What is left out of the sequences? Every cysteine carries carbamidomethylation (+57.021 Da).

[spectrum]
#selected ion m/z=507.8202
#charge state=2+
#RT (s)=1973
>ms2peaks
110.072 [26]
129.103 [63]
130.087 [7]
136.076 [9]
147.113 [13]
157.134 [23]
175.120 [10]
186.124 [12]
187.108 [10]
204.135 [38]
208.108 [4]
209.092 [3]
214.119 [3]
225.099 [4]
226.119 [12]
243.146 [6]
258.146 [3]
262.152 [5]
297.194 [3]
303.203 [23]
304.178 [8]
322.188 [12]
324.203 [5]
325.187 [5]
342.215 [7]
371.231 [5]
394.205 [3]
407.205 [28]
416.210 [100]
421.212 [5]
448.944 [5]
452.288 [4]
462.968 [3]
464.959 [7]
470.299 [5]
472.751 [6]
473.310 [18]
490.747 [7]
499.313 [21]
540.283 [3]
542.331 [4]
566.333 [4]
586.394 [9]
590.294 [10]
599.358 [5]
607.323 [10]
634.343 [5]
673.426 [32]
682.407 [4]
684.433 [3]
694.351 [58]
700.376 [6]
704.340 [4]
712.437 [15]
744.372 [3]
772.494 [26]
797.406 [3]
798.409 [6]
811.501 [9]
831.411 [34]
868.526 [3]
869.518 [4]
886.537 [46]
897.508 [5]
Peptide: KNVSIGIVGK
How sure: very high
Other contenders: none found
Modified residues: none
Chemical formula: C45H83N13O13
Monoisotopic mass: 1013.6233 Da
Matched intensity: 45%
Bonds covered: 9 of 9
Taxon: Homo sapiens
Observed mass: 1013.626 Da
Stretches of unproven order: none
Labelled peaks: [(147.113, "y1"), (204.135, "y2"), (303.203, "y3"), (473.310, "y5"), (586.394, "y6"), (673.426, "y7"), (772.494, "y8"), (886.537, "y9"), (243.146, "b2"), (342.215, "b3"), (542.331, "b5"), (599.358, "b6"), (712.437, "b7"), (811.501, "b8"), (868.526, "b9"), (129.103, "y1-H2O"), (130.087, "y1-NH3"), (186.124, "y2-H2O"), (187.108, "y2-NH3"), (869.518, "y9-NH3"), (226.119, "b2-NH3"), (324.203, "b3-H2O"), (325.187, "b3-NH3"), (258.146, "int(SIG)"), (371.231, "int(SIGI)")]

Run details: Organism(s): Homo sapiens. Acquired with HCD fragmentation.